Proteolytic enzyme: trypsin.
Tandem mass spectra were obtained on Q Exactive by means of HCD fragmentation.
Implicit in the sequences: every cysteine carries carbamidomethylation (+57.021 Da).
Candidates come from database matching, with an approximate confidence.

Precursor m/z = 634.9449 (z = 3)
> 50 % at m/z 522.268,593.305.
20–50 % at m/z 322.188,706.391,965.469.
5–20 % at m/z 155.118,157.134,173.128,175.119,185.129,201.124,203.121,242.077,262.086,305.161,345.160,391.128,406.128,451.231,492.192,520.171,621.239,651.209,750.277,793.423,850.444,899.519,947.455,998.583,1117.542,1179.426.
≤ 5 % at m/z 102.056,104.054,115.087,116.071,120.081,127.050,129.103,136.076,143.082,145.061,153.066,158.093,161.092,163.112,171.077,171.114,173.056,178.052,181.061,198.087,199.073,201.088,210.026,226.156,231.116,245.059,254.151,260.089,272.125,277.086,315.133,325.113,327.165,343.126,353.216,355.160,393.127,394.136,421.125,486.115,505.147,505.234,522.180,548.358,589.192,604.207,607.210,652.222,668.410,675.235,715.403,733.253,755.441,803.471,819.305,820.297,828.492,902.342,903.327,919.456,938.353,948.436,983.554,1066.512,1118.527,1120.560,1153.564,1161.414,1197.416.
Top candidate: VMNM(ox)EESTN(deam)GSLAAEFR
P(correct): 99%
PTMs: oxidation on M4 and deamidation on N9 | Chemical formula: C77H123N21O31S2 | Calculated monoisotopic mass: 1901.8135 Da | Precursor mass error: -0.3 ppm | Backbone bonds with an ion: 15 of 16 | Taxon: Homo sapiens | Measured neutral mass: 1901.813 Da
Fragment assignments: 593.305 = y(5), 522.268 = y(4), 322.188 = y(2), 965.469 = y(9), 706.391 = y(6), 203.121 = a(2), 793.423 = y(7), 850.444 = y(8), 175.119 = y(1), 451.231 = y(3), 520.171 = internal NM(ox)EE, 173.128 = internal SL-CO, 262.086 = internal NM(ox), 750.277 = b(6), 157.134 = internal LA-CO, 391.128 = internal NM(ox)E, 621.239 = b(5), 305.161 = y(2)-NH3, 492.192 = b(4), 201.124 = internal SL, 242.077 = internal N(deam)GS-H2O, 947.455 = y(9)-H2O, 1179.426 = b(11)-H2O, 406.128 = internal M(ox)EE, 185.129 = internal LA, 345.160 = b(3), 231.116 = b(2), 143.082 = internal AA, 145.061 = internal GS, 115.087 = internal AA-CO, 158.093 = y(1)-NH3, 120.081 = imm. F, 102.056 = imm. E, 277.086 = internal M(ox)E, 260.089 = internal N(deam)GS, 1066.512 = y(10), 733.253 = b(6)-NH3, 819.305 = b(7)-H2O, 173.056 = internal N(deam)G, 393.127 = internal MNM(ox), 938.353 = b(8), 604.207 = b(5)-NH3, 948.436 = y(9)-NH3, 1153.564 = y(11), 127.050 = internal GS-H2O, 104.054 = imm. M, 505.234 = y(4)-NH3, 820.297 = b(7)-NH3, 272.125 = internal AAE, 201.088 = internal AE